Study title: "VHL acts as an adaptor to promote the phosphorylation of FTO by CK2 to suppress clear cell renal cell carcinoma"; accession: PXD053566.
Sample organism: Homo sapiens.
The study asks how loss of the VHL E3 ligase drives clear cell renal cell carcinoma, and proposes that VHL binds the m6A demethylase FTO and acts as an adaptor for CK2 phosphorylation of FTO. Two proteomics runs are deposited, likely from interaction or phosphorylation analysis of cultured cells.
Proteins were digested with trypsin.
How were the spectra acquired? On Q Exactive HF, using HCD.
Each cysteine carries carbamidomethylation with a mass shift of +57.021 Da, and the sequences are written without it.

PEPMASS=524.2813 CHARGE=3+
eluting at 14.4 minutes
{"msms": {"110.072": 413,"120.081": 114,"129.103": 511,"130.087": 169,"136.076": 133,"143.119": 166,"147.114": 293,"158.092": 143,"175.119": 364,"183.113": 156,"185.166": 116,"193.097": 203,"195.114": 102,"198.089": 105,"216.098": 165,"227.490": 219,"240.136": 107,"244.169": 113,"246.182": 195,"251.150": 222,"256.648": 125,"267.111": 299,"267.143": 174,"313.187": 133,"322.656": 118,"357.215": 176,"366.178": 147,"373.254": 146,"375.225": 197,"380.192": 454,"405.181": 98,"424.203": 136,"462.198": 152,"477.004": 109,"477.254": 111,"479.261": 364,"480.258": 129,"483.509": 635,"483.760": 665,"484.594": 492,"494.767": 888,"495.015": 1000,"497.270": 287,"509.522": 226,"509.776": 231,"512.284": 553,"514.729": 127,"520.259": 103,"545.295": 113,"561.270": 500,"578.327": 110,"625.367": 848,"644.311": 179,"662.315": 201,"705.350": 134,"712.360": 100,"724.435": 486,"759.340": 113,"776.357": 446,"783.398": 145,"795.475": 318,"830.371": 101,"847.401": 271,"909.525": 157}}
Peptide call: KM[+15.9949]EGVTNAVLHEVK [99%]
Modified residues: oxidation on M2
Elemental formula: C67H115N19O22S
Backbone bonds with an ion: 11 of 13
Species: Homo sapiens
Order not shown by the fragments: K1-E3
Peak labels: 147.114: y1 +K, 246.182: y2 +V, 375.225: y3 +E, 512.284: y4 +H, 256.648: y4^2+, 625.367: y5 +L, 313.187: y5^2+, 724.435: y6 +V, 795.475: y7 +A, 909.525: y8 +N, 405.181: b3 +KM[+15.9949]E, 462.198: b4 +G, 561.270: b5 +V, 662.315: b6 +T, 776.357: b7 +N, 847.401: b8 +A, 424.203: b8^2+, 129.103: y1-18, 130.087: y1-17, 357.215: y3-18, 497.270: y9-17^2+, 644.311: b6-18, 322.656: b6-18^2+, 712.360: b7-64, 759.340: b7-17, 783.398: b8-64, 830.371: b8-17, 198.089: internal-TN-18, 216.098: internal-TN, 251.150: internal-LH, 267.111: internal-HE, 366.178: internal-HEV, 380.192: internal-LHE, 479.261: internal-VLHE, 110.072: H immonium